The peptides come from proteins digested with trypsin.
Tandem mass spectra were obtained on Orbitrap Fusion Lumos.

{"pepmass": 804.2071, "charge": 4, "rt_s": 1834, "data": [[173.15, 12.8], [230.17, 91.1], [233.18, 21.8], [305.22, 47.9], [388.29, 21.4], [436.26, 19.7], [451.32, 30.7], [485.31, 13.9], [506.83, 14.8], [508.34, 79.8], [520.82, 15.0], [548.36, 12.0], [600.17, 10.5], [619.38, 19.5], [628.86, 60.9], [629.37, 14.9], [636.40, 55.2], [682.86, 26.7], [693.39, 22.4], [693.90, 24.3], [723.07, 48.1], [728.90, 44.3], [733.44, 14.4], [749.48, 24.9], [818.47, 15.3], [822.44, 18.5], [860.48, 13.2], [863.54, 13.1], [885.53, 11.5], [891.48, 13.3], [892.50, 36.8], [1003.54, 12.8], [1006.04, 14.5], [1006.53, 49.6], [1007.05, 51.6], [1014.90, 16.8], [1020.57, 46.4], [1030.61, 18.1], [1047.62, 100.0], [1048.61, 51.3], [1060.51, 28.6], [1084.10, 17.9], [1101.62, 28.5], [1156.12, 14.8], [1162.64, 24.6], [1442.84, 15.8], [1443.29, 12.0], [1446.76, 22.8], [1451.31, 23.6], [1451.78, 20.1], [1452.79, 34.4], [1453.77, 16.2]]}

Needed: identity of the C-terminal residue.
K, lysine.

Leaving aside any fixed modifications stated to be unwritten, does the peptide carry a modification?
Yes (a TMTpro tag on the N-terminus, a TMTpro tag on K2, a TMTpro tag on K10 and a TMTpro tag on K18).

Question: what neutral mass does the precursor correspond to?
It is 3212.799 Da, since (m/z − 1.00728) × 4 gives that value.

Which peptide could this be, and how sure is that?
[TMTpro]-MK[TMTpro]TATDEAYK[TMTpro]DPSNLQGK[TMTpro]
Chance of being right: 99%

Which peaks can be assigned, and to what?
451.32 is y1; 508.34 is y2; 636.40 is y3; 749.48 is y4; 863.54 is y5; 1047.62 is y7; 1162.64 is y8; 436.26 is b1; 485.31 is b3²⁺; 520.82 is b4²⁺; 628.86 is b6²⁺; 693.39 is b7²⁺; 728.90 is b8²⁺; 1084.10 is b11²⁺; 723.07 is b11³⁺; 822.44 is b14³⁺; 619.38 is y3-NH3; 305.22 is whole tag

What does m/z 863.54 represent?
You are looking at y5 at m/z 863.54, which corresponds to the last 5 residues (NLQGK), charge 1+.

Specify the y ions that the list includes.
y1, y2, y3, y4, y5, y7 and y8.